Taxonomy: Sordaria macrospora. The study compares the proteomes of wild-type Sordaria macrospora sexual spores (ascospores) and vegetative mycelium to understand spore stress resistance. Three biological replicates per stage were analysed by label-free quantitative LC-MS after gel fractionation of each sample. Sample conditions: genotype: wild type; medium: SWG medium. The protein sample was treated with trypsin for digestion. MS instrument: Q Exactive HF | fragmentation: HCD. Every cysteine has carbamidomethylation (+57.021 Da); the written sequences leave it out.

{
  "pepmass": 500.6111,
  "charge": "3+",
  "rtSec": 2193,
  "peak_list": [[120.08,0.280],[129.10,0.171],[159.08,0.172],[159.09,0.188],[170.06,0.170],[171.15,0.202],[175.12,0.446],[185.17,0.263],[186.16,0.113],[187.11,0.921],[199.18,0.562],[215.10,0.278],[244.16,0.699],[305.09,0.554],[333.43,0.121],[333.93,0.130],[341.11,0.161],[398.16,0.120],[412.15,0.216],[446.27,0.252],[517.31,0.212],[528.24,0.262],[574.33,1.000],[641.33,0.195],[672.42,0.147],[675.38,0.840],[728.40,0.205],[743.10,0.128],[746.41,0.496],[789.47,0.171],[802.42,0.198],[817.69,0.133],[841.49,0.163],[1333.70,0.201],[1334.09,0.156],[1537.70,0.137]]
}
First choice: QNDAVIIATGATVAR (confident)
Chemical formula: C63H110N20O22
Monoisotopic mass: 1498.8104 Da
Precursor mass error: +0.7 ppm
From protein: Glutamate synthase [NADH] (SMACR_02431, A0A8S8ZNE8)
Protein positions: 1840-1854
Observed mass: 1498.811 Da
Order taken from the database: Q1-V5, T12-A14
Ion assignments:
| m/z | ion |
|---|---|
| 175.12 | y1 |
| 446.27 | y4 |
| 517.31 | y5 |
| 574.33 | y6 |
| 675.38 | y7 |
| 746.41 | y8 |
| 528.24 | b5 |
| 641.33 | b6 |
| 728.40 | y8-H2O |
| 841.49 | y9-H2O |
| 341.11 | b3-NH3 |
| 412.15 | b4-NH3 |
| 159.08 | TG internal |